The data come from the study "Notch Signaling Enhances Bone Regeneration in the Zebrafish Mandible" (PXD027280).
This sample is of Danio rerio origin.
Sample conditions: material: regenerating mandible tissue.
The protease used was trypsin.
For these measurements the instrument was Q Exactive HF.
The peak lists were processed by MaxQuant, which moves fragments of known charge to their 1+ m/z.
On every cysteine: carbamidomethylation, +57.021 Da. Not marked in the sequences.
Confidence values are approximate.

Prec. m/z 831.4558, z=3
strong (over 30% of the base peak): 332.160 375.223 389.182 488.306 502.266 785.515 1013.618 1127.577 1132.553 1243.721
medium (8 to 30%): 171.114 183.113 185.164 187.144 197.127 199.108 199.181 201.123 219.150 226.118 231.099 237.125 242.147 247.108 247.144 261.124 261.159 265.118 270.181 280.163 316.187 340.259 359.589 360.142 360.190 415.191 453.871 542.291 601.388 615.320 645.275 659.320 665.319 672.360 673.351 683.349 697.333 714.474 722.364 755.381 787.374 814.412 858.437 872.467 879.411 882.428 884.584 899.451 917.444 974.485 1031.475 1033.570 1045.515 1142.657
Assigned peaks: 1243.721 y11; 785.515 y7; 1132.553 b11-H2O; 488.306 y4; 375.223 y3; 1013.618 y9; 884.584 y8; 601.388 y5; 360.190 b3-H2O; 879.411 b8; 247.108 b2-H2O; 714.474 y6; 265.118 b2; 237.125 a2; 1142.657 y10; 316.187 internal-TIT; 974.485 b9-H2O; 340.259 internal-III
Proposed sequence: YTITATNNIGTVTEEVAIIILDK (prob. 99%)
Modifications: none
Chemical formula: C111H186N26O38
Matched intensity: 37%
From protein: Titin isoform X1 (ttn.2, A0AC58GHF7)
Observed mass: 2491.346 Da
Order not shown by the fragments: Y1-T2, I3-N8, I9-V12, L21-K23